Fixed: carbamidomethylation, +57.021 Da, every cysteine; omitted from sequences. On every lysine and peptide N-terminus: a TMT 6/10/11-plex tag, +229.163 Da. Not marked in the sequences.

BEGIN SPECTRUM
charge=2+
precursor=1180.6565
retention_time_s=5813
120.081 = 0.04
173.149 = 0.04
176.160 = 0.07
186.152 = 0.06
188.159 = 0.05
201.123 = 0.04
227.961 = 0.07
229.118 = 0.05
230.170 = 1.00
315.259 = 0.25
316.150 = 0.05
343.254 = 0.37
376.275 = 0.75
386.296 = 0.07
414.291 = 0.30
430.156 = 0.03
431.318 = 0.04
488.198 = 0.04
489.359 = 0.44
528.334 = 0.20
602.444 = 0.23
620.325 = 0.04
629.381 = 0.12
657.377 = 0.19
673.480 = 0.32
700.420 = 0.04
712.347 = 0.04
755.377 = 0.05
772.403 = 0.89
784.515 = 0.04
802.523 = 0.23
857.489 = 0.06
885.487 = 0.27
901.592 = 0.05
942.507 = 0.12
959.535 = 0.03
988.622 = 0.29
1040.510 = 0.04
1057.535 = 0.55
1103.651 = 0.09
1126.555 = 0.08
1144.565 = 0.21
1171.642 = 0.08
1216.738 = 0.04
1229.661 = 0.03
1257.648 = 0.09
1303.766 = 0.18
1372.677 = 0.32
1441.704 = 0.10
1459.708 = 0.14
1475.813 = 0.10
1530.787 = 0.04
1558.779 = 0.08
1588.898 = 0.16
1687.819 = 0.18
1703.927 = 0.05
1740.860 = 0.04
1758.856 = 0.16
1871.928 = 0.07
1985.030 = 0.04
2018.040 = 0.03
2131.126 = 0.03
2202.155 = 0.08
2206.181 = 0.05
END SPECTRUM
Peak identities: 201.123 = int. SL, 229.118 = int. DL, 230.170 = cleaved tag, 315.259 = a1, 316.150 = int. DSL, 343.254 = b1, 376.275 = y1, 386.296 = a2, 414.291 = b2, 430.156 = int. ANED, 489.359 = y2, 528.334 = b3, 602.444 = y3, 629.381 = a4, 657.377 = b4, 673.480 = y4, 755.377 = b5-NH3, 772.403 = b5, 784.515 = y5-H2O, 802.523 = y5, 857.489 = a6, 885.487 = b6, 901.592 = y6, 942.507 = b7, 988.622 = y7, 1040.510 = b8-NH3, 1057.535 = b8, 1103.651 = y8, 1126.555 = b9-H2O, 1144.565 = b9, 1171.642 = precursor-H2O++, 1216.738 = y9, 1229.661 = a10, 1257.648 = b10, 1303.766 = y10, 1372.677 = b11, 1441.704 = b12-H2O, 1459.708 = b12, 1475.813 = y12, 1530.787 = a13, 1558.779 = b13, 1588.898 = y13, 1687.819 = b14, 1703.927 = y14, 1740.860 = b15-H2O, 1758.856 = b15, 1871.928 = b16, 1985.030 = b17, 2018.040 = y17
Top candidate: LANEDLGDSLDSVEALIK [0.99]
PTMs: only the fixed ones | Theoretical neutral mass: 2359.2888 Da | Precursor mass error: +4.1 ppm | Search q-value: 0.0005

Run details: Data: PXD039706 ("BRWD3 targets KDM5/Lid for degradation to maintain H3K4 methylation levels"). Organism: Drosophila melanogaster. The sample: material: embryos; time: 18-24 h after egg laying; extract: anti-HA immunoprecipitation; mixed conditions: BRWD3-HA IP and Oregon-R control IP, 3 replicates each. Enzymatic digestion was performed using trypsin. Acquisition details: instrument Orbitrap Fusion, fragmentation HCD.